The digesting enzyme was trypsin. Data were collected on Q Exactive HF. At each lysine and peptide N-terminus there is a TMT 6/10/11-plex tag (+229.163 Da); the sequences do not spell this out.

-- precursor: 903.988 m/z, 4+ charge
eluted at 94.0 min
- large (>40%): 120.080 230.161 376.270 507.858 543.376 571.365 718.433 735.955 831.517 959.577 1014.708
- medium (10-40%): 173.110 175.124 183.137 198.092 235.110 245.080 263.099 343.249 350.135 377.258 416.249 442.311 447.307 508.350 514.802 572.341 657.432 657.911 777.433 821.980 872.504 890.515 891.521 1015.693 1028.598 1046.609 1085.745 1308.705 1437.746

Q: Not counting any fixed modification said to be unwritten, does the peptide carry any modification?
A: Yes. To report: oxidation on M14.

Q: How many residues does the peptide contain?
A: It has 27 residues.

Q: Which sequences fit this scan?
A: {"IVEFLQSFDEITAM(+15.99)TGDGVNDAPALKK": "high, 99%"}

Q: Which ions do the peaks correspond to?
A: 1014.708 y5, 507.858 y5(2+), 1085.745 y6, 543.376 y6(2+), 657.911 y8(2+), 735.955 y10(2+), 821.980 y12(2+), 872.504 y13(2+), 571.365 b3, 718.433 b4, 831.517 b5, 959.577 b6, 1046.609 b7, 1308.705 b9, 1437.746 b10, 1028.598 b7-H2O, 350.135 int(SFD), 120.080 Imm-F

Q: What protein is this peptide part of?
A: Calcium-transporting ATPase (ATP2A2, Q257U4), residues 686 to 712.

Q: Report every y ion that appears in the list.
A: y5, y6, y8, y10, y12 and y13.

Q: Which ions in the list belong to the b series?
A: b3, b4, b5, b6, b7, b9 and b10.

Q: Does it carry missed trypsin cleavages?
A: The missed-cleavage count is 1, with no cut after K26.